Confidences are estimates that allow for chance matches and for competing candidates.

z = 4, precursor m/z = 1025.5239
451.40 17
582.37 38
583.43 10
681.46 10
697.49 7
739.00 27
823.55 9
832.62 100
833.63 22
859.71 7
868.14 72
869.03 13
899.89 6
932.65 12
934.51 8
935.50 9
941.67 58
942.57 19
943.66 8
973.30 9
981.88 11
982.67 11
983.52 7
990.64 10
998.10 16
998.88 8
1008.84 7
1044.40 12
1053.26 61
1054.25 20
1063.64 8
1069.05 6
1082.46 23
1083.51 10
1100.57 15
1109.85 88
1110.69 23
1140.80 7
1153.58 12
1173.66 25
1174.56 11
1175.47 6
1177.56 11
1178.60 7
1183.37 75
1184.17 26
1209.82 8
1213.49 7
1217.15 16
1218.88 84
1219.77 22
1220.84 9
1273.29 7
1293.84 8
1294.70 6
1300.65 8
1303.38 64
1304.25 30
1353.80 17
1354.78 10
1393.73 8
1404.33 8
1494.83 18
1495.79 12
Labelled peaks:
* 451.40 = y1 +K(tmtpro)
* 582.37 = y2 +M
* 681.46 = y3 +V
* 832.62 = y12^2
* 868.14 = y13^2 +A
* 941.67 = y14^2 +F
* 998.10 = y15^2 +L
* 1069.05 = y17^2 +AA
* 1303.38 = y21^2
* 1353.80 = y22^2 +T
* 1404.33 = y23^2 +T
* 934.51 = b6
* 1177.56 = b9 +DGA
* 1393.73 = b11 +DT
* 697.49 = b11^2
* 1494.83 = b12 +T
* 1053.26 = b18^2
* 1109.85 = b19^2 +L
* 1183.37 = b20^2 +F
* 1218.88 = b21^2 +A
* 973.30 = b16-H2O^2
* 1008.84 = b17-H2O^2
* 1100.57 = b19-H2O^2
* 1209.82 = b21-H2O^2
* 583.43 = y2 isotope
* 1178.60 = b9 isotope
* 1495.79 = b12 isotope
Match: (tmtpro)-IFVGNVDGADTTPEELAALFAPYGTVM(ox)SC(cam)AVMK(tmtpro) [90%]
PTMs: a TMTpro tag on the N-terminus, oxidation on M27, carbamidomethylation on C29 and a TMTpro tag on K33
Theoretical neutral mass: 4098.0649 Da
Precursor error: +0.4 ppm
Species: Homo sapiens

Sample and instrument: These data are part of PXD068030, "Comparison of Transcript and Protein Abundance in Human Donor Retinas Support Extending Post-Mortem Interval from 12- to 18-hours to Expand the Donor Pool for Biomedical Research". Sampled organism(s): Homo sapiens. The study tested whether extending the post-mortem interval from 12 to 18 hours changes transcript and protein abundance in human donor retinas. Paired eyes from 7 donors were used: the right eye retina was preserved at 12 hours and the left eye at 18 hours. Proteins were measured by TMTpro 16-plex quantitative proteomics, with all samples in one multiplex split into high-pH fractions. Recorded for this sample: material: retina (macular punch inferior to fovea); mixed in multiplex: post-mortem interval 12 h and 18 h, 7 donors; fraction: high pH fraction 32% acetonitrile. Digested with trypsin. Acquisition: CID on Orbitrap Eclipse. Fragment masses are of low resolution, good to about 0.5 m/z.